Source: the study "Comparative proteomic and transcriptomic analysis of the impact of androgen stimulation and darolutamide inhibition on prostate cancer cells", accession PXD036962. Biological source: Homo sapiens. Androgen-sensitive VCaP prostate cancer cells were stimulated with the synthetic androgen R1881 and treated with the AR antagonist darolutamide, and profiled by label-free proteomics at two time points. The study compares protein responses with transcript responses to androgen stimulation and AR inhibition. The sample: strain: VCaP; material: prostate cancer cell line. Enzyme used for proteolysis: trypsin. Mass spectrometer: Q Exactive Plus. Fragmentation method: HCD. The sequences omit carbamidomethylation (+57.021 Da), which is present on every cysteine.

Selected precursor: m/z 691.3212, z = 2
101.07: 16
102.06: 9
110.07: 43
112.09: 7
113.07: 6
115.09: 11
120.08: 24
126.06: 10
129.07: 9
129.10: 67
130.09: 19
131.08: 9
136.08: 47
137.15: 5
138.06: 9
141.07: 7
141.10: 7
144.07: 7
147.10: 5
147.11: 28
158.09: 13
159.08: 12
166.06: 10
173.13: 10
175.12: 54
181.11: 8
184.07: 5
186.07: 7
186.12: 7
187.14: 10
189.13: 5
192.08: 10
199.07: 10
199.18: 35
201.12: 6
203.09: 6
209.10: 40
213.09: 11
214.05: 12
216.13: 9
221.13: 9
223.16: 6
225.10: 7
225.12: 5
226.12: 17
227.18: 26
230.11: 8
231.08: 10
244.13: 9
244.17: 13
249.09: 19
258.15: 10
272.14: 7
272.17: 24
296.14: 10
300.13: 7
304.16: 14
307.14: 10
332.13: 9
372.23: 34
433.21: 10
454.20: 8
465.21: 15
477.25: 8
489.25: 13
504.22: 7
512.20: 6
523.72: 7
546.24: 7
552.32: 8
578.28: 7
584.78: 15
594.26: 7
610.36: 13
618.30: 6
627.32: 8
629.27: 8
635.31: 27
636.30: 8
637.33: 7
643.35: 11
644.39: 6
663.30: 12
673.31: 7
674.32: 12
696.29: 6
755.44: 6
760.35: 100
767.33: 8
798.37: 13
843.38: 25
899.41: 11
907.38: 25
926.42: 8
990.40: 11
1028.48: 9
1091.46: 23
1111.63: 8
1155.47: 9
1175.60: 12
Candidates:
1. LLTM(ox)M(ox)PTEEER 99%
PTMs: oxidation on M4 and oxidation on M5 | Monoisotopic mass: 1380.6265 Da | Precursor error: +1.0 ppm | Share of listed intensity explained: 25% | Cleavages seen: 7 of 10 | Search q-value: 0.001
Marked peaks:
| m/z | ion |
|---|---|
| 102.06 | imm(E) |
| 112.09 | imm(R-NH3) |
| 158.09 | y1-NH3 |
| 175.12 | y1 |
| 199.18 | a2 |
| 227.18 | b2 |
| 304.16 | y2 |
| 433.21 | y3 |
| 454.20 | y7 2+ |
| 663.30 | y5 |
| 760.35 | y6 |
| 843.38 | y7-CH4SO |
| 907.38 | y7 |
| 1155.47 | y9 |